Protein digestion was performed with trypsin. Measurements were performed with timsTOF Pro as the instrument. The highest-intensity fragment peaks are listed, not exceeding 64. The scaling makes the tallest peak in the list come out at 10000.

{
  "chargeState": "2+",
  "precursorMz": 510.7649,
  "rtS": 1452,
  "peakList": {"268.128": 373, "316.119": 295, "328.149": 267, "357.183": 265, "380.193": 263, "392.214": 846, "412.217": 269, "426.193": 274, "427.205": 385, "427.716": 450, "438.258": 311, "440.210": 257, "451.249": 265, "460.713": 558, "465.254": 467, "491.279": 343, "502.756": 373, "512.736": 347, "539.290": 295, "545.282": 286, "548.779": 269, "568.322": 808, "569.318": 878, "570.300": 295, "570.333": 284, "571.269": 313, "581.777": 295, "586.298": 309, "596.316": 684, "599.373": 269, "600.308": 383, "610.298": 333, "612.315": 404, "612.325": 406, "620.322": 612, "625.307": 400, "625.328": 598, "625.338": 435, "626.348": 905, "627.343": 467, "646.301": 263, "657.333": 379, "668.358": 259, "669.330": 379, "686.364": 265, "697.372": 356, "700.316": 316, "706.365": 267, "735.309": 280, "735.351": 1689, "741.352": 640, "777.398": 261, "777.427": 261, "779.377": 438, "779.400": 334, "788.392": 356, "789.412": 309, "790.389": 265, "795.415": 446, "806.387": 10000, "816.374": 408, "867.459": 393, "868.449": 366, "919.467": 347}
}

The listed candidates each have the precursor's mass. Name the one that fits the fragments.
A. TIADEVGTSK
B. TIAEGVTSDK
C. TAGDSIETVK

Choose A, TIADEVGTSK.

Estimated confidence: 99%
Matched peaks:
y4 392.214
y5 491.279
y6 620.322
y7 735.351
y8 806.387
y9 919.467